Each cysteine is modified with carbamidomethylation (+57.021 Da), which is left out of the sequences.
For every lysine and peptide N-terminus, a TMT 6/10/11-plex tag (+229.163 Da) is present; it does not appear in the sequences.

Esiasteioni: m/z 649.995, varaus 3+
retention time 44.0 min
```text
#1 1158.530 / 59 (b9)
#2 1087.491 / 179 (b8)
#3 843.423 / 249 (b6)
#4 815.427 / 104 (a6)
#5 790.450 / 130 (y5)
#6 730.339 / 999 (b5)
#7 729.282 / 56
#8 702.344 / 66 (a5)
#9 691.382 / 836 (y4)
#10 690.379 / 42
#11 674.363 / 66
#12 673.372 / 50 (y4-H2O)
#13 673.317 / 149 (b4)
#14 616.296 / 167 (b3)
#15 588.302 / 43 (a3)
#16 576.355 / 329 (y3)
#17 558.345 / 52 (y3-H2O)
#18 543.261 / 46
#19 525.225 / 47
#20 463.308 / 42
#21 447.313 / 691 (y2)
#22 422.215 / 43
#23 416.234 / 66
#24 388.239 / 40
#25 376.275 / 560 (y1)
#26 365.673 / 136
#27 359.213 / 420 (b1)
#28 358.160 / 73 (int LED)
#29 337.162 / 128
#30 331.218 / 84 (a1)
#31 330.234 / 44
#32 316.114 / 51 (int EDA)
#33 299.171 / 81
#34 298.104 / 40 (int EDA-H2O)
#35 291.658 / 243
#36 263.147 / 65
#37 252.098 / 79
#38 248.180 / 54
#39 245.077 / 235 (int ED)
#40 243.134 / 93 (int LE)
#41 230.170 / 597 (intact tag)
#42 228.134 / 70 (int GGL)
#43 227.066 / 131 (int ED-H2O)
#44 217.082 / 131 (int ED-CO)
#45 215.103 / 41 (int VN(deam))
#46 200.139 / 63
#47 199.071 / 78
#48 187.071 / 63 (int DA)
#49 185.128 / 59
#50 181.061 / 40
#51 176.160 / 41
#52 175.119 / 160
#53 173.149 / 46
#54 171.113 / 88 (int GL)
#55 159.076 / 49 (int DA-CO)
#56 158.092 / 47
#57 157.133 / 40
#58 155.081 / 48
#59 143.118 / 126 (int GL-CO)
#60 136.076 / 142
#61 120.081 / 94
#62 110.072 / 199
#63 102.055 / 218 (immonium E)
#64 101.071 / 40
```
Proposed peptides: {"EPCGGLEDAVN(deam)EAK": "almost certain"}
Modifications: deamidation on N11; Calculated mass: 1946.9661 Da; Organism: Homo sapiens

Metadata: Source species: Homo sapiens. Sample details: run type: fraction series; material: corneal stroma tissue (surgical lenticule); clinical group: myopia; tmt channels: low myopia (3 pools) and high myopia (3 pools); fraction: fraction 2. Peptides were produced with trypsin as the protease. Acquired on Q Exactive with HCD.